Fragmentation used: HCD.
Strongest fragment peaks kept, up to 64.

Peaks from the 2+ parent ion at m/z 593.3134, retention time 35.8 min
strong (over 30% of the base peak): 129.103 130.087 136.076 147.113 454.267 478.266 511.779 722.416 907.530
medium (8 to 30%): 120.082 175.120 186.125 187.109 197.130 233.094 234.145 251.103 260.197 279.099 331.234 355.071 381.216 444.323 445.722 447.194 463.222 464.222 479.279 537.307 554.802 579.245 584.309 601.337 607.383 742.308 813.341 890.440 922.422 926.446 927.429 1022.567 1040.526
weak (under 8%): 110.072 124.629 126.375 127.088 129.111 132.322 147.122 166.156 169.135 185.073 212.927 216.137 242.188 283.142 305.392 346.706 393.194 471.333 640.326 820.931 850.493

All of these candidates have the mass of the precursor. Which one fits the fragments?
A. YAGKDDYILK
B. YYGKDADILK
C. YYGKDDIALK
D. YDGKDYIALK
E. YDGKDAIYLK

D

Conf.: 0.99
Peak assignments: 147.113 is y1+ +K; 260.197 is y2+ +L; 331.234 is y3+ +A; 444.323 is y4+ +I; 607.383 is y5+ +Y; 722.416 is y6+ +D; 850.493 is y7+ +K; 907.530 is y8+ +G; 454.267 is y8++; 1022.567 is y9+ +D; 511.779 is y9++; 279.099 is b2+ +YD; 464.222 is b4+ +GK; 579.245 is b5+ +D; 742.308 is b6+ +Y; 129.103 is y1-H2O+; 130.087 is y1-NH3+; 242.188 is y2-H2O+; 447.194 is b4-NH3+; 251.103 is a2+; 584.309 is p-H2O++; 186.125 is GK internal; 463.222 is DYIA internal; 136.076 is imm. Y